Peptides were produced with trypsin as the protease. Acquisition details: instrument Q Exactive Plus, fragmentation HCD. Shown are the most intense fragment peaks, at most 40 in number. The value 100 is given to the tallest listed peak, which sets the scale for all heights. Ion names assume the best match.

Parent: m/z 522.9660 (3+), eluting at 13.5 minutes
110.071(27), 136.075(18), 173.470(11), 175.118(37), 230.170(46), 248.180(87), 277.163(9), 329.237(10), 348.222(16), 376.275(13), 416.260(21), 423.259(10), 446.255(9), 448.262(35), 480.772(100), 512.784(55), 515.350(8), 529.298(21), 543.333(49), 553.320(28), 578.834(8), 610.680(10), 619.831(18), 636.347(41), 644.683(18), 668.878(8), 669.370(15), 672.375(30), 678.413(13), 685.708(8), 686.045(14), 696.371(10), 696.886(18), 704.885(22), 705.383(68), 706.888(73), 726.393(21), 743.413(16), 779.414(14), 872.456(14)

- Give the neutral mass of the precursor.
  Using (m/z − 1.00728) × 3, the mass is 1565.876 Da.

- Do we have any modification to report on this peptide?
  Yes. Present: a TMT 6/10/11-plex tag on the N-terminus and a TMT 6/10/11-plex tag on K8.

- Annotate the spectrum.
  512.784 = y6^2, 543.333 = b3, 230.170 = cleaved tag, 175.118 = y1, 448.262 = y5^2, 672.375 = b4, 136.075 = immonium Y, 619.831 = y8^2, 696.886 = b8^2, 348.222 = y3^2, 743.413 = b5, 872.456 = b6, 678.413 = y3-17, 329.237 = b1, 515.350 = y2-17

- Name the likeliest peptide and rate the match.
  [+229.1629]-VVDEAEYK[+229.1629]R
Confidence: 0.99

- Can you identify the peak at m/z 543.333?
  Ion: b3. m/z: 543.333. Corresponds to the first 3 residues (VVD), charge 1+.

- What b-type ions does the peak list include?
  b1, b3, b4, b5, b6 and b8.